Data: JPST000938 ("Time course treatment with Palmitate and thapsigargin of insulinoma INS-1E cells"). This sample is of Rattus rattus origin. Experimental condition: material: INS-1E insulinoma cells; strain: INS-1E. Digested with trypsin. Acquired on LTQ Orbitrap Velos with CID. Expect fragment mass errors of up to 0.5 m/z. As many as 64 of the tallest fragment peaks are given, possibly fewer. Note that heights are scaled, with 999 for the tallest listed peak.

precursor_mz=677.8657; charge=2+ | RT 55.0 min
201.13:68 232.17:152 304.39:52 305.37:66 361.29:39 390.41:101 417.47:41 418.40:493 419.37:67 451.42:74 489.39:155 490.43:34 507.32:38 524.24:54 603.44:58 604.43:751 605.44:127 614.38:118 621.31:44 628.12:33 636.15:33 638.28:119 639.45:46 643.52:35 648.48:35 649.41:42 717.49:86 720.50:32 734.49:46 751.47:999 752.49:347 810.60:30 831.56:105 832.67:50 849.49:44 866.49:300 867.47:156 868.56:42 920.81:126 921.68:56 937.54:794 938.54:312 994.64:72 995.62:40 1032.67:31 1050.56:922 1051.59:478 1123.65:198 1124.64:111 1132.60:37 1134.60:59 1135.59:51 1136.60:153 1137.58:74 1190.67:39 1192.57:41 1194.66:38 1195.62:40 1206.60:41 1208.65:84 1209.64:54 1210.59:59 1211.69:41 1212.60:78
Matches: {"[iTRAQ8plex]-LADINYEGR": 0.99}
Intensity explained: 64%
Cleavages seen: 7 of 8
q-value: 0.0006
Protein: Nuclear pore complex protein Nup98-Nup96 (Nup98, P49793)
Observed mass: 1353.717 Da
Peak assignments: y2 232.17 | y3 361.29 | y4 524.24 | y5 638.28 | y6 751.47 | y7 866.49 | y8 937.54 | b1 418.40 | b2 489.39 | b3 604.43 | b4 717.49 | b5 831.56 | b6 994.64 | b7 1123.65 | y4-NH3 507.32 | y5-NH3 621.31 | y6-NH3 734.49 | y7-NH3 849.49 | a1 390.41 | b1 M+1 419.37 | b2 M+1 490.43 | b3 M+1 605.44 | y5 M+1 639.45 | y6 M+1 752.49 | b5 M+1 832.67 | y7 M+1 867.47 | y8 M+1 938.54 | b6 M+1 995.62 | b7 M+1 1124.64